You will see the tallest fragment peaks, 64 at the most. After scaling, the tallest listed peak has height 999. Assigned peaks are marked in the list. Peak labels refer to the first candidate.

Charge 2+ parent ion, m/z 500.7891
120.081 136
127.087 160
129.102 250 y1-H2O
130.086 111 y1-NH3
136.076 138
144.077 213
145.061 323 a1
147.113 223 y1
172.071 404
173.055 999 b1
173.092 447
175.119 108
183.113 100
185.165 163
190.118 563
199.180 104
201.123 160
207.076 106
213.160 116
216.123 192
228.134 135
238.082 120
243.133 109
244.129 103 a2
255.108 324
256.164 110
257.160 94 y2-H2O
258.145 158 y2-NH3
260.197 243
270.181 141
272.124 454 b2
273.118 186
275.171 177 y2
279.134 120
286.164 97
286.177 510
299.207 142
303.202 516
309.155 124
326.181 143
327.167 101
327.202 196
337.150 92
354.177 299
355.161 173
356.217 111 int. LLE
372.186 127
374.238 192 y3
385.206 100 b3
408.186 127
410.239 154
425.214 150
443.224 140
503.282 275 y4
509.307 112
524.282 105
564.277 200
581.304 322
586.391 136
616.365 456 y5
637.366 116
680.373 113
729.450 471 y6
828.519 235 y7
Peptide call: (carb)-EVLLEVQK
Probability correct: 0.90
Modifications: carbamylation on the N-terminus | Chemical formula: C44H77N11O15 | Theoretical neutral mass: 999.5601 Da | Mass error: +3.6 ppm | Intensity explained: 35% | Cleavages seen: 7 of 7 | Neutral mass: 999.564 Da

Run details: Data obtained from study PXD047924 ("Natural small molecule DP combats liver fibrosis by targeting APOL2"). Derived from Homo sapiens. Recorded for this sample: strain: LX-2; material: hepatic stellate cells (live-cell labeling); comparison: 20 µM DP-PT probe versus 20 µM DP-PT probe plus 100 µM DP. Digestion of the proteins employed trypsin. Instrument: Q Exactive; fragmentation: HCD.